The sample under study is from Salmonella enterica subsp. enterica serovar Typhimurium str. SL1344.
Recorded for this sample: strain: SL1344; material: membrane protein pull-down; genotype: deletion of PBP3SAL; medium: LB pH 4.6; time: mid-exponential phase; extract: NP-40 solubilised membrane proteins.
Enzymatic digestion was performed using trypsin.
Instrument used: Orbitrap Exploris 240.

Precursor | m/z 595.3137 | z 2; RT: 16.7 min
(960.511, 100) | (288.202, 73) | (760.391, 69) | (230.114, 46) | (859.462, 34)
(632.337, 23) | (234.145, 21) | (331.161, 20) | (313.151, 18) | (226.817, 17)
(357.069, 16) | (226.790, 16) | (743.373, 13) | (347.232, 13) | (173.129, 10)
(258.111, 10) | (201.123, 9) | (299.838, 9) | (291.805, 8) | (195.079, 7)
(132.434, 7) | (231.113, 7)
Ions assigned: 288.202 = y(2)+ +IR | 632.337 = y(6)+ | 760.391 = y(7)+ +Q | 859.462 = y(8)+ +V | 960.511 = y(9)+ +T | 230.114 = b(2)+ +TQ | 331.161 = b(3)+ +T | 743.373 = y(7)-NH3+ | 313.151 = b(3)-H2O+ | 173.129 = TV-CO internal | 201.123 = TV internal | 258.111 = AAD internal
Top hit: TQTVQSAADIR
Est. probability: 0.99
Modified residues: none
Chemical formula: C48H84N16O19
Calculated monoisotopic mass: 1188.6099 Da
Matched intensity: 78%
Bonds covered: 5 of 10
Neutral mass: 1188.613 Da